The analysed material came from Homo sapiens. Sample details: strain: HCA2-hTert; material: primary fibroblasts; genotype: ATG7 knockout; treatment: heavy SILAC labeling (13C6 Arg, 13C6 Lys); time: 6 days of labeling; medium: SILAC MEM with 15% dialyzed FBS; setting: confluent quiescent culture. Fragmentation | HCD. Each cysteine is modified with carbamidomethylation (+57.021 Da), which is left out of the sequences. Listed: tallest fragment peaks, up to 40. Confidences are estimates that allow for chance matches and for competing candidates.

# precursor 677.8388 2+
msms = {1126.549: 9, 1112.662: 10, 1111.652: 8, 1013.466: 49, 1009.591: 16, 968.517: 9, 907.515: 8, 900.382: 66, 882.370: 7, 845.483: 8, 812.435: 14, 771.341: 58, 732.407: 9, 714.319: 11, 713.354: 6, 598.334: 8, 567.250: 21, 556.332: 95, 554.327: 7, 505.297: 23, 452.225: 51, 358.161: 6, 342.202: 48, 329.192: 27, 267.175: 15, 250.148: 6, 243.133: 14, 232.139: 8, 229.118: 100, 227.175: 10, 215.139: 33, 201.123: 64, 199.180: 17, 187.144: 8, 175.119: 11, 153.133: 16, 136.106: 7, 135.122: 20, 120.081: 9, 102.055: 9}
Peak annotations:
102.055  imm(E)
120.081  imm(F)
175.119  y1
199.180  internal-LL-CO
201.123  a2
215.139  internal-LE-CO
227.175  internal-LL
229.118  b2
243.133  internal-LE
342.202  b3
452.225  y3
567.250  y4
714.319  y5
771.341  y6
882.370  y7-H2O
900.382  y7
1013.466  y8
1126.549  y9
Peptide: DLLLEGFN(+0.98)NYR - 0.90
Modifications: deamidation on N8
Chemical formula: C61H91N15O20
Intensity explained: 64%
Bonds covered: 8 of 10
Protein match: Myosin-10 (MYH10, P35580)
Neutral mass: 1353.663 Da
Residues whose order the peaks leave open: D1-L2, N9-Y10